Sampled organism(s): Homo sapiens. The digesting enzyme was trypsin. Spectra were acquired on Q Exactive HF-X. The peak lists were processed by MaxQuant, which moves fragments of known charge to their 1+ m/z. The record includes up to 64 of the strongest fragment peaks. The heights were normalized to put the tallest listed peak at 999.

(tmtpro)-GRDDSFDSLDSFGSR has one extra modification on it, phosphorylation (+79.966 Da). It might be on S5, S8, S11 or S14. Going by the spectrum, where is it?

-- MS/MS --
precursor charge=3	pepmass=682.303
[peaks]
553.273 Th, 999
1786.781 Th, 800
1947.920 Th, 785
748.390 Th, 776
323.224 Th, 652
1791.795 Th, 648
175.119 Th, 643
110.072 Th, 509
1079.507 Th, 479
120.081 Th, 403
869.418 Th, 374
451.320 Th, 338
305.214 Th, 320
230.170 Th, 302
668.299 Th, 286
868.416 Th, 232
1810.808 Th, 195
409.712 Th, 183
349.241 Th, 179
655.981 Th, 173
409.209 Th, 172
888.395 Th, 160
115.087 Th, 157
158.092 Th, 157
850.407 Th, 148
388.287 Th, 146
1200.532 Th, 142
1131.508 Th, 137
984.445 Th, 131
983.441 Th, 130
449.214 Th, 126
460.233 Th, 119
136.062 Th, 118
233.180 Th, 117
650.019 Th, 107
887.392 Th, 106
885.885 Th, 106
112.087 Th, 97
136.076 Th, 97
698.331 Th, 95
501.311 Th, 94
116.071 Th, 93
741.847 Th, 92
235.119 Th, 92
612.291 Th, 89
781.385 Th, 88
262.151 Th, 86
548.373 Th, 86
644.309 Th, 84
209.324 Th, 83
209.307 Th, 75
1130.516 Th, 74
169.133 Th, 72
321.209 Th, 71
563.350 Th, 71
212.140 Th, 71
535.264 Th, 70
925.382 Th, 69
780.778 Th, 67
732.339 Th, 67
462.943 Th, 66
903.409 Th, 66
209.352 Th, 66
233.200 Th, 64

Site assignment: S5 ((tmtpro)-GRDDS(ph)FDSLDSFGSR). The ions y8+ at 868.416, y9+ at 983.441 and y10+ at 1130.516 fit S5 and not S8. The ions y5+ at 553.273, y6+ at 668.299 and y8+ at 868.416 fit S5 and not S11. y5+ at 553.273, y6+ at 668.299 and y8+ at 868.416 can be explained by S5 but not by S14.

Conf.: 0.99
Ion assignments: {"112.087": "imm R-NH3", "120.081": "imm F", "158.092": "y1-NH3+", "175.119": "y1+", "262.151": "y2+", "305.214": "cleaved tag", "409.209": "b5-H3PO4++", "449.214": "y4-NH3+", "501.311": "b2-NH3+", "535.264": "y5-H2O+", "553.273": "y5+", "668.299": "y6+", "748.390": "b4+", "781.385": "y7+", "850.407": "y8-H2O+", "868.416": "y8+", "983.441": "y9+", "984.445": "y9+ isotope", "1079.507": "b7-H3PO4+", "1130.516": "y10+"}